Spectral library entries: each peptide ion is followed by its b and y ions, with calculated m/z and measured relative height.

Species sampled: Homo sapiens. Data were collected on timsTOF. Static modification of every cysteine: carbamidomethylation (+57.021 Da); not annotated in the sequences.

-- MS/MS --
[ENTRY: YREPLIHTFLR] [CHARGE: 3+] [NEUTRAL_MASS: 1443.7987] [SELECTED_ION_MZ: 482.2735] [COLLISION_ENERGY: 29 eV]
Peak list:
[536.319,100] "y4"
[449.214,80] "b3"
[673.378,55] "y5"
[435.271,47] "y3"
[659.351,47] "b5"
[772.435,41] "b6"
[786.462,37] "y6"
[320.172,36] "b2"
[546.267,16] "b4"

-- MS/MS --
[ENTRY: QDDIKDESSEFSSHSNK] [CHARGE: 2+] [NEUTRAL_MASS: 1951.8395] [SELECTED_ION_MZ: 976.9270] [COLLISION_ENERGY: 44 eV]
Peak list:
[348.188,100] "y3"
[472.204,79] "b4"
[806.379,73] "y7"
[1238.528,60] "y11"
[935.422,59] "y8"
[485.247,54] "y4"
[1109.486,54] "y10"

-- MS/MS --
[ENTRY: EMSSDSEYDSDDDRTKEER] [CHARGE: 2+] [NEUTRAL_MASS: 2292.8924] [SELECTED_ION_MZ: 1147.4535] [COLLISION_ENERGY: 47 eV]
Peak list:
[929.319,100] "b8"
[1246.405,86] "b11"
[1361.432,81] "b12"
[662.347,40] "y5"
[1044.346,23] "b9"
[818.448,18] "y6"

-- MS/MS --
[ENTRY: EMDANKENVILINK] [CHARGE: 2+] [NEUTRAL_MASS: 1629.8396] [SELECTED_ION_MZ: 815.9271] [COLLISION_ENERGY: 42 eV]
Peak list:
[689.292,100] "b6"
[261.156,81] "y2"
[1255.737,75] "y11"
[1070.657,74] "y9"
[699.476,66] "y6"
[374.240,64] "y3"
[942.562,64] "y8"
[447.154,58] "b4"
[487.324,58] "y4"
[1370.698,58] "b12"
[813.519,37] "y7"
[1144.530,36] "b10"
[932.378,31] "b8"
[561.197,27] "b5"
[1184.700,27] "y10"
[600.408,26] "y5"
[1031.446,24] "b9"

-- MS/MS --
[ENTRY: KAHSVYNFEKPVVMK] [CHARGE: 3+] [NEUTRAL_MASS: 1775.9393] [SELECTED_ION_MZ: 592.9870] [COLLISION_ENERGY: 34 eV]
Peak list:
[800.405,100] "b7"
[343.685,79] "b6²⁺"
[947.473,73] "b8"
[377.222,73] "y3"
[400.706,66] "b7²⁺"
[830.480,66] "y7"
[720.881,64] "y12²⁺"
[474.240,59] "b8²⁺"
[686.362,55] "b6"
[700.870,55] "b12²⁺"
[351.223,51] "y6²⁺"
[573.343,51] "y5"
[278.153,49] "y2"
[476.290,43] "y4"
[789.411,41] "y13²⁺"
[701.438,36] "y6"
[523.299,31] "b5"
[977.549,23] "y8"
[1076.516,18] "b9"
[1353.724,14] "y11"